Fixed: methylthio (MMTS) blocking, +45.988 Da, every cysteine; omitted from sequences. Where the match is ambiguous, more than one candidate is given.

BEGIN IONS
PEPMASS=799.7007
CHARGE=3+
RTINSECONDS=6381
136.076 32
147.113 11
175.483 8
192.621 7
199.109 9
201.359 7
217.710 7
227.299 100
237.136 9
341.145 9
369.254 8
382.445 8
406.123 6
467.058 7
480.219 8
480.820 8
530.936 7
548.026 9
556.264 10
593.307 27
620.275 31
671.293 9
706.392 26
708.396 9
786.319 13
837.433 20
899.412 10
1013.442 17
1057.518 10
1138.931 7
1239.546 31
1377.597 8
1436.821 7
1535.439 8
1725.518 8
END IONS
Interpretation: VHDQILMYGTPENLDDFCLK, probability 99%
Molecular formula: C105H161N25O33S3
Calculated monoisotopic mass: 2396.0851 Da
Matched intensity: 55%
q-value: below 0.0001
Measured neutral mass: 2396.080 Da
Order not shown by the fragments: V1-H2, D3-Q4, Y8-G9, P11-E12, F17-L19
Annotated peaks:
y1 147.113
y4 556.264
y5 671.293
y6 786.319
y7 899.412
y8 1013.442
y10 1239.546
y10(2+) 620.275
b2 237.136
b4 480.219
b5 593.307
b6 706.392
b7 837.433
b9 1057.518
int(TP) 199.109
int(PEN) 341.145
imm. Y 136.076

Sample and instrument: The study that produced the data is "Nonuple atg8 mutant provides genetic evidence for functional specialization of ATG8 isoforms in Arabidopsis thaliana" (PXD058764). This sample is of Arabidopsis thaliana origin. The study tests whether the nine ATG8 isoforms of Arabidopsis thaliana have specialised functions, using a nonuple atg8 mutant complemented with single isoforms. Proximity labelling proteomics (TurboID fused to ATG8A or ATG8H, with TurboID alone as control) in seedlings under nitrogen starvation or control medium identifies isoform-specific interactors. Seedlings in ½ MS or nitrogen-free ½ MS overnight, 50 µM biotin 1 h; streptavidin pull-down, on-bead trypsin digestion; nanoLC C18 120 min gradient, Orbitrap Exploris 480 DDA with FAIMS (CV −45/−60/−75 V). Sample conditions: strain: Col-0; material: seedlings, 7-day-old; extract: streptavidin pull-down of biotinylated proteins, on-bead trypsin digest. Digestion was done with trypsin. MS instrument: Orbitrap Exploris 480 | fragmentation: HCD.